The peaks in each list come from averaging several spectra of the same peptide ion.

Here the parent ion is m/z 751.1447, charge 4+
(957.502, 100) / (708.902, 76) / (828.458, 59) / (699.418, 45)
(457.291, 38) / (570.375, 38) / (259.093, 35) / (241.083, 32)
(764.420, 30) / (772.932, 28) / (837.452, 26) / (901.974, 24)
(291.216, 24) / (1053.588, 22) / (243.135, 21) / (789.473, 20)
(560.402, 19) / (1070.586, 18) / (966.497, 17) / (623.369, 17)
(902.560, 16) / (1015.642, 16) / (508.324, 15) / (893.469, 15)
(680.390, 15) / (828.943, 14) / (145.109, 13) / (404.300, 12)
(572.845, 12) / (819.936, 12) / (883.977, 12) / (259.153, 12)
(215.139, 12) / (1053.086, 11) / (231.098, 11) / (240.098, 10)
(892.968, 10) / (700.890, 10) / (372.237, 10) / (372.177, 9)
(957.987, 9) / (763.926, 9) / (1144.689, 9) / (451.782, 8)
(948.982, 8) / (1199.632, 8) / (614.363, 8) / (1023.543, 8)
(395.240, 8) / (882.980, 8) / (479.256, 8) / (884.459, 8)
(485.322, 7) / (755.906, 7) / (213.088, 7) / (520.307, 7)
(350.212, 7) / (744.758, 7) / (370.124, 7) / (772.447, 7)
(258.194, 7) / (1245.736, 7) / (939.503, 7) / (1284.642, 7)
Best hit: (itraq4)-IAQLEEELEEEQGNTELINDRLK(itraq4)
Chance of being right: 0.99
Calculated mass: 3000.5495 Da | Bond coverage: 20 of 22 | Residues the ladder does not order: A2-Q3, N19-D20
Assignments:
y1 291.216
y2 404.300
y3 560.402
y5 789.473
y5 2+ 395.240
y6 902.560
y6 2+ 451.782
y7 1015.642
y7 2+ 508.324
y8 1144.689
y8 2+ 572.845
y9 1245.736
y9 2+ 623.369
y10 2+ 680.390
y11 2+ 708.902
y12 2+ 772.932
y13 2+ 837.452
y14 2+ 901.974
y15 2+ 966.497
b1 258.194
b3 457.291
b4 570.375
b5 699.418
b6 828.458
b7 957.502
b8 1070.586
b9 1199.632
y5-NH3 772.447
y9-H2O 2+ 614.363
y12-H2O 2+ 763.926
y12-NH3 2+ 764.420
y13-NH3 2+ 828.943
y14-H2O 2+ 892.968
y14-NH3 2+ 893.469
y15-NH3 2+ 957.987
int. TE-H2O 213.088
int. LE-CO 215.139
int. TE 231.098
int. EE-H2O 241.083
int. LE 243.135
int. EE 259.093
int. LEE 372.177
tag ion 145.109

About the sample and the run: The specimen is from Plasmodium falciparum. Fragmentation was carried out by HCD.